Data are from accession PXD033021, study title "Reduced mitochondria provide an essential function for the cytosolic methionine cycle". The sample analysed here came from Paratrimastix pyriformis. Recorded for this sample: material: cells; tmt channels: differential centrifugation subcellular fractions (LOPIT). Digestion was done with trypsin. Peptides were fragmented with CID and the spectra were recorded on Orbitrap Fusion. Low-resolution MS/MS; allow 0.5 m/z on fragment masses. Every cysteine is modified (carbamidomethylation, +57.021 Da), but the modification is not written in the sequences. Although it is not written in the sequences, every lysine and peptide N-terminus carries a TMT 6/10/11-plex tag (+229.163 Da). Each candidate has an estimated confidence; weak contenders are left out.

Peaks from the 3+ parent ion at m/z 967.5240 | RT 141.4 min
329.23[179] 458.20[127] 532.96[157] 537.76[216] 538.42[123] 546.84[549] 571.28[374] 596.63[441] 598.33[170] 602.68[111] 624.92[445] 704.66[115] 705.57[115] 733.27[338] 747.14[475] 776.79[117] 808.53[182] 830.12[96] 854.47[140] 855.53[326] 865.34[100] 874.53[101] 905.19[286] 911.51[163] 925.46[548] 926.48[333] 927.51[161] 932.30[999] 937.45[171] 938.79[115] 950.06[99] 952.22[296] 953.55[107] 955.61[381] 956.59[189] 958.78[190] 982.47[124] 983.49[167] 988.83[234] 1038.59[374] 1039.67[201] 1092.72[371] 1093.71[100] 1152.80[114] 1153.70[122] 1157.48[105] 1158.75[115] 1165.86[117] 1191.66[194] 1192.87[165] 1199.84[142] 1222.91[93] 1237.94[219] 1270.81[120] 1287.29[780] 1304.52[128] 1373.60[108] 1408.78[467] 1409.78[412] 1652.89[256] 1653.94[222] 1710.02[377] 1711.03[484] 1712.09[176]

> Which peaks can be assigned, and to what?
329.23 (y3); 598.33 (y6); 925.46 (y9); 1038.59 (y10); 1153.70 (y11); 1408.78 (y14); 1652.89 (y16); 1710.02 (y17); 855.53 (y17++); 905.19 (y18++); 1165.86 (y22++); 458.20 (b2); 571.28 (b3); 854.47 (b5); 955.61 (b6); 1092.72 (b7); 546.84 (b7++); 1191.66 (b8); 596.63 (b8++); 624.92 (b9++); 747.14 (b11++); 874.53 (b14++); 932.30 (b15++); 988.83 (b16++); 937.45 (b6-H2O); 830.12 (b13-H2O++); 926.48 (y9 M+1); 956.59 (b6 M+1); 1039.67 (y10 M+1); 1093.71 (b7 M+1); 1409.78 (y14 M+1); 1653.94 (y16 M+1); 1711.03 (y17 M+1)

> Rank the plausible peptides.
1) EVLPWTHVGPFPSADIPTEGLVPGR (prob. 0.99)

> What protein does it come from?
Fibronectin type-III domain-containing protein (PAPYR_7667, A0ABQ8UJH4), residues 507 to 531.